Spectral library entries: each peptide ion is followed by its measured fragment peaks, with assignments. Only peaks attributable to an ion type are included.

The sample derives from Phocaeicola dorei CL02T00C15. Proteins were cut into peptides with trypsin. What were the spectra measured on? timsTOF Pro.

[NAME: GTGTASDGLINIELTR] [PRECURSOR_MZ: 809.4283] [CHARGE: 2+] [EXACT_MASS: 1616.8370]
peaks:
276.168 / 13 y2
360.186 / 19 a5
370.170 / 35 b5-H2O
388.185 / 27 b5
389.249 / 19 y3
457.204 / 27 b6-H2O
475.215 / 23 b6
518.291 / 64 y4
572.232 / 17 b7-H2O
590.243 / 32 b7
631.372 / 33 y5
651.358 / 17 y12++
701.879 / 15 y13++
721.387 / 17 y14-H2O++
730.393 / 35 y14++
732.353 / 14 a9
742.342 / 30 b9-H2O
745.417 / 100 y6
760.349 / 25 b9
800.421 / 47 precursor-H2O++
800.919 / 92 precursor-NH3++
858.503 / 76 y7
873.436 / 16 b10
1028.604 / 29 y9
1230.667 / 42 y11
$$$$
P(correct): 99%